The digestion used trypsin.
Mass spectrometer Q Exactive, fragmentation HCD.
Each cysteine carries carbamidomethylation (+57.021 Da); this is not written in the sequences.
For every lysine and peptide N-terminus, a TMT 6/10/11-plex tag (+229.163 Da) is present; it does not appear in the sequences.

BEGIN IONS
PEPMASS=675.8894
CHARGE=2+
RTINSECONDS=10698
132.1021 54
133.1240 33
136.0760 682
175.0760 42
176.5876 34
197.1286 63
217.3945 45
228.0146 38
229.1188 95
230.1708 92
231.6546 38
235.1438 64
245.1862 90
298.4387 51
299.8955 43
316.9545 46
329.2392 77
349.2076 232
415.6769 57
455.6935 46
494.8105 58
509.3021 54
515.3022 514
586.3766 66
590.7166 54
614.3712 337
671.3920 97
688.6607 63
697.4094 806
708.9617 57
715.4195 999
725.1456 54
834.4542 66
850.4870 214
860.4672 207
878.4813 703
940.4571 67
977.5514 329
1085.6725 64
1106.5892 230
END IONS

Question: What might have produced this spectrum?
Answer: {"VGEVTYVELL": 0.99}

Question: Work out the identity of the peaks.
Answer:
132.1021 y1
136.0760 imm Y
229.1188 int(EV)
230.1708 intact tag
245.1862 y2
329.2392 b1
515.3022 b3
586.3766 a4
614.3712 b4
697.4094 b5-H2O
715.4195 b5
850.4870 a6
860.4672 b6-H2O
878.4813 b6
977.5514 b7
1106.5892 b8